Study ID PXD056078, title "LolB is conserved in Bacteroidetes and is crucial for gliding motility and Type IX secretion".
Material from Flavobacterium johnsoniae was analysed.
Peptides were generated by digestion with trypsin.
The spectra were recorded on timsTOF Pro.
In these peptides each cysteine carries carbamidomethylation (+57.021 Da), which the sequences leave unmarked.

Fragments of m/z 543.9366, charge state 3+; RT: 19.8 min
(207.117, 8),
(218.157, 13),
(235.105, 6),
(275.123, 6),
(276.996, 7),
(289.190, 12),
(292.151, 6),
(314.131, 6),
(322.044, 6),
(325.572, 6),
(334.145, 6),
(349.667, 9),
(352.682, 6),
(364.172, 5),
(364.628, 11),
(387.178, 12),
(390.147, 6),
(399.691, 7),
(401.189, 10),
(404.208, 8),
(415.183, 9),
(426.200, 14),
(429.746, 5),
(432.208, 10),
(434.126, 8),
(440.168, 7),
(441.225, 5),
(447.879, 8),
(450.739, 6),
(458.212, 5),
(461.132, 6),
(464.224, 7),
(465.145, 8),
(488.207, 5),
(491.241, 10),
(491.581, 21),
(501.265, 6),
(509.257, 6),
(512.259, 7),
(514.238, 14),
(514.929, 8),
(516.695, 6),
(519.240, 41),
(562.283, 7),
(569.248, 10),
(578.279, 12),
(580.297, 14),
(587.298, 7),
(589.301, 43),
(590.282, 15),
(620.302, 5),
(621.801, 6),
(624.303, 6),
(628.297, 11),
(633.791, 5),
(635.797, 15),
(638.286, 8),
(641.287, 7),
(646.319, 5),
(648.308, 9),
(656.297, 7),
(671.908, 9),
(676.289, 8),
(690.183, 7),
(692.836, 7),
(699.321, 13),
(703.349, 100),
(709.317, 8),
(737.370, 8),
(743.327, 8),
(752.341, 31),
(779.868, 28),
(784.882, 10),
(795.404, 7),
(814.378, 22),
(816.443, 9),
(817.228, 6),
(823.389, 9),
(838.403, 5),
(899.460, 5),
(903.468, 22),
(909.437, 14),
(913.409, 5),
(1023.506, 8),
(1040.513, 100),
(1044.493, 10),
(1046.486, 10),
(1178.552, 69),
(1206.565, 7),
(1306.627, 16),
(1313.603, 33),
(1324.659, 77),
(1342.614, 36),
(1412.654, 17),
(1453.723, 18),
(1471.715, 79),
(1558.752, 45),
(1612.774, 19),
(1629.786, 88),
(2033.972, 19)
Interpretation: ASFFHHSIGGYHAAK [confident]
Modified residues: none
Elemental formula: C76H104N22O19
Monoisotopic mass: 1628.7848 Da
Mass error: +1.9 ppm
Intensity explained: 49%
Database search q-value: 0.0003
Source protein: Membrane protein YfhO (SAMN05444388_105170, A0A1M5NYH9)
Order not shown by the fragments: F4-H5, Y11-H12, A14-K15
Identified fragments: 275.12 is internal HH; 289.19 is y3; 364.17 is b6^2; 464.22 is b8^2; 512.26 is y10-NH3^2; 580.30 is y11-H2O^2; 589.30 is y5; 590.28 is b5; 646.32 is y6; 703.35 is y7; 709.32 is b6-H2O; 779.87 is y14^2; 814.38 is b7; 816.44 is y8; 903.47 is y9; 909.44 is b8-H2O; 1023.51 is y10-NH3; 1040.51 is y10; 1306.63 is y12-H2O; 1324.66 is y12; 1412.65 is b13; 1453.72 is y13-H2O; 1471.72 is y13; 1558.75 is y14; 1629.79 is p